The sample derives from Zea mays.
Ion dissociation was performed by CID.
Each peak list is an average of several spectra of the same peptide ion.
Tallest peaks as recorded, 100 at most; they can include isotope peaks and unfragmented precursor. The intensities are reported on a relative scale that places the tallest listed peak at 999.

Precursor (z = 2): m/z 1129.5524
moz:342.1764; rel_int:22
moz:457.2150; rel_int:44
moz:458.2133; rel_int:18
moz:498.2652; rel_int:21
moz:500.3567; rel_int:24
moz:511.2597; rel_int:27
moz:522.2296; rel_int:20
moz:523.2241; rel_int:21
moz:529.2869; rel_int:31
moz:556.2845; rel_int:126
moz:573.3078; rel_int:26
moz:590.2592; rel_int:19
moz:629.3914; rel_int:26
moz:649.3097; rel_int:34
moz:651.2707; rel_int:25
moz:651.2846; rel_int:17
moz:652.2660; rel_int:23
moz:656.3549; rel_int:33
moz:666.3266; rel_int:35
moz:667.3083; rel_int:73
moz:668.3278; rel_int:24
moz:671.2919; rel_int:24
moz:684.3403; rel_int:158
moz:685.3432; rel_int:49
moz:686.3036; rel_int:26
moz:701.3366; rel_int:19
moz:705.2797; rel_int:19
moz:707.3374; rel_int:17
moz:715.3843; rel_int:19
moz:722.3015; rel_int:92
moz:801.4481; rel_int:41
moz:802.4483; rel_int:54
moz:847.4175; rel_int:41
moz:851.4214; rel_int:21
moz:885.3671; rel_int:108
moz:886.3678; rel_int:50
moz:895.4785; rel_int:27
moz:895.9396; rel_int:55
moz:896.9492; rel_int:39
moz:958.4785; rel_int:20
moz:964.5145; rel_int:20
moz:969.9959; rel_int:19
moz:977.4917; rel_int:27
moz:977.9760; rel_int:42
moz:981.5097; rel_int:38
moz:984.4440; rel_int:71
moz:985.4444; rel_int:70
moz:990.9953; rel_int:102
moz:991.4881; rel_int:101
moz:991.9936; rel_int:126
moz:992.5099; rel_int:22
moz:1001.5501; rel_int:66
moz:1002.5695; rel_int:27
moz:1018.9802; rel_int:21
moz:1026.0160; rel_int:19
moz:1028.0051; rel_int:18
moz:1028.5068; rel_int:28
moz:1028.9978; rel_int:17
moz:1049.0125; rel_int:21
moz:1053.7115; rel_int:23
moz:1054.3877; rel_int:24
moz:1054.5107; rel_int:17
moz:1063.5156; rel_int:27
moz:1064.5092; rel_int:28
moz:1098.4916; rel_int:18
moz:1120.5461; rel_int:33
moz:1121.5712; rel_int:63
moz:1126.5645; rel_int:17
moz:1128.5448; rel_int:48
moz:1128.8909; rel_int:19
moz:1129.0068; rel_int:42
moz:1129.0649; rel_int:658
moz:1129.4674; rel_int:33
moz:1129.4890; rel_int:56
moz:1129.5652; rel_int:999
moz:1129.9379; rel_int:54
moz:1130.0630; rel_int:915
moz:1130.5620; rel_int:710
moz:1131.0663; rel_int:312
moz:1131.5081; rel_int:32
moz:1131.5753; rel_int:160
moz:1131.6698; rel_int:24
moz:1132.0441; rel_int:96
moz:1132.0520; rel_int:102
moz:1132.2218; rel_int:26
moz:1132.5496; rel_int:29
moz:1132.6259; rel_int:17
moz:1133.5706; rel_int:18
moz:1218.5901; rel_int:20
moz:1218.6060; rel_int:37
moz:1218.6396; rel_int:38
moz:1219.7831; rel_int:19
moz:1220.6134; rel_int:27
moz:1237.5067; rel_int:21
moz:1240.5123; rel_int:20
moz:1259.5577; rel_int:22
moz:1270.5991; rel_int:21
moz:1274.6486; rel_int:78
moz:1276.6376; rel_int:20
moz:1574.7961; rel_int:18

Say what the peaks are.
y18 2+ 2nd isotope (991.9936), b7 (885.3671), y18 2+ (990.9953), y18 2+ isotope (991.4881), b6 (722.3015), y12 (1274.6486), b8 (984.4440), b8 isotope (985.4444), y9 (1001.5501), b7 isotope (886.3678), y7 (801.4481), prec-H2O 2+ (1120.5461), y9 isotope (1002.5695), y5 (629.3914), b5 (651.2707), y4 (500.3567), y18 2+ 3rd isotope (992.5099), b4 (522.2296), b11-NH3 (1240.5123), b6-NH3 (705.2797), int(PFEAYV) (707.3374)

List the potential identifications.
YNPFEAYVGSESIGDEIVIR (confidence 0.99)

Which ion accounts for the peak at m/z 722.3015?
What appears at m/z 722.3015 is b6, namely the first 6 residues (YNPFEA), charge 1+.

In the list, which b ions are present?
b4, b5, b6, b7 and b8.